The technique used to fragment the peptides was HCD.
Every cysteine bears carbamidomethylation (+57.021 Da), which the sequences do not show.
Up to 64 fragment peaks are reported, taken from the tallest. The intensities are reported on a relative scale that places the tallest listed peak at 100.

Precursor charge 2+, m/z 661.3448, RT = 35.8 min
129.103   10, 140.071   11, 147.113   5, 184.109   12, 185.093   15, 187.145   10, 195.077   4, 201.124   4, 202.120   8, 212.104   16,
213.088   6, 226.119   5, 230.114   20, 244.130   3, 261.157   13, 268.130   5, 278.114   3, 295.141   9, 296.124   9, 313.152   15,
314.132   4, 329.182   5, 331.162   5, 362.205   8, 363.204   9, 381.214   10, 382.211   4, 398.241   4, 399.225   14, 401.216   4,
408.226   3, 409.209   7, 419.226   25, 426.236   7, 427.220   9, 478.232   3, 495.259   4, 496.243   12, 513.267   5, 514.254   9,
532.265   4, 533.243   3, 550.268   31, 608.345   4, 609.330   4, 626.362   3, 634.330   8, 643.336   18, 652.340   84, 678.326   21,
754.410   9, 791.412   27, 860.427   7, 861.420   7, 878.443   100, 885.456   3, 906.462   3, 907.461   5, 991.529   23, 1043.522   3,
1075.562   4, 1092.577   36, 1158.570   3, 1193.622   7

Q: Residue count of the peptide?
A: Length: 12 residues.

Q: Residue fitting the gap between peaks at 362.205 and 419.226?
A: The separation is 57.021, consistent with glycine (G) at residue mass 57.021.

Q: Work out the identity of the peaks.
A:
147.113,y1
261.157,y2
362.205,y3
419.226,y4
550.268,y5
678.326,y6
791.412,y7
878.443,y8
991.529,y9
1092.577,y10
1193.622,y11
230.114,b2
331.162,b3
129.103,y1-H2O
244.130,y2-NH3
401.216,y4-H2O
533.243,y5-NH3
860.427,y8-H2O
861.420,y8-NH3
212.104,b2-H2O
213.088,b2-NH3
313.152,b3-H2O
314.132,b3-NH3
426.236,b4-H2O
427.220,b4-NH3
513.267,b5-H2O
514.254,b5-NH3
754.410,b7-H2O
885.456,b8-H2O
1043.522,b10-H2O
202.120,a2
652.340,prec-H2O 2+
201.124,int IS
329.182,int SLQ

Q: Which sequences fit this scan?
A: QTTISLQMGTNK - confident, 99%

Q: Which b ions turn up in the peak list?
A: b2 and b3.

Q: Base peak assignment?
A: m/z 878.443: y8, the last 8 residues (SLQMGTNK), charge 1+.

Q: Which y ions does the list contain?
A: y1, y2, y3, y4, y5, y6, y7, y8, y9, y10 and y11.